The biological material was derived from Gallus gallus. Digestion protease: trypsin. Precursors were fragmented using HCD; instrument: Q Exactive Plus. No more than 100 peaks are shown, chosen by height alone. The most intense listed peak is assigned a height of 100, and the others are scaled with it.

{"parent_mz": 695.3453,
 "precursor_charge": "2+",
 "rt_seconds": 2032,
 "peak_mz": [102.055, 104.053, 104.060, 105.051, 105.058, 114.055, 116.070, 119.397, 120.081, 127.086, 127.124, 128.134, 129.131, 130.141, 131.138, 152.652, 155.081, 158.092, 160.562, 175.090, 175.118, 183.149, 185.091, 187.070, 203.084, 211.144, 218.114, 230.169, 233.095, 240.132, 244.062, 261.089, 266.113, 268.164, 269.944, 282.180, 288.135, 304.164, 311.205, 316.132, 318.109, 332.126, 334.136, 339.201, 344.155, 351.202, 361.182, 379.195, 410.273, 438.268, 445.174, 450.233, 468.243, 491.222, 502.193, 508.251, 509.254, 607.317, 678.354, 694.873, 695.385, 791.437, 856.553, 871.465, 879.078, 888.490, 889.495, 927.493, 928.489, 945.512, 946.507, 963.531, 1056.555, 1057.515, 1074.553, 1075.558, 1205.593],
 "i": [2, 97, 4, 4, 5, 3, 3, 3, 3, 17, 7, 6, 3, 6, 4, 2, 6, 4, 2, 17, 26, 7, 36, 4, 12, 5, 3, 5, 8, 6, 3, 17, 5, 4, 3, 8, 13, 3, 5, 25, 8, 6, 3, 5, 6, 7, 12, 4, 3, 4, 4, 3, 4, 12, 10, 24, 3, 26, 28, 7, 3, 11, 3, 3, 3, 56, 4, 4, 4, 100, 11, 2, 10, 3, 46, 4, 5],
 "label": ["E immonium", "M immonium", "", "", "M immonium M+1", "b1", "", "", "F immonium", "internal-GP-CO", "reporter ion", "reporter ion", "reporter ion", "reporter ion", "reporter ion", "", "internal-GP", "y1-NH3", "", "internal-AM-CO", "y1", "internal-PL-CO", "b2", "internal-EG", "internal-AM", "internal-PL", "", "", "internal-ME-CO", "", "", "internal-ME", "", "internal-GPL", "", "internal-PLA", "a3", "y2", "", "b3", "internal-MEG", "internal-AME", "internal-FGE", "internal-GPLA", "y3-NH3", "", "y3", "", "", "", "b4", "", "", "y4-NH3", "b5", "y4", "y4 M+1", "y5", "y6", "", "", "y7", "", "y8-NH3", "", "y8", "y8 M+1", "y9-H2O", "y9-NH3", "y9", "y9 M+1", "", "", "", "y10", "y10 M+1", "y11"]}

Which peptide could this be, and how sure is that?
(ac)-AAMEGPLAVFGER (prob. 0.99)

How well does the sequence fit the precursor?
A theoretical m/z of 695.3452 puts the error at +0.2 ppm.

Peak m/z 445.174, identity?
m/z 445.174 is labelled b4, which refers to the first 4 residues (AAME), charge 1+.

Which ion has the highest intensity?
The identity of the m/z 945.512 peak is y9: the last 9 residues (GPLAVFGER), charge 1+.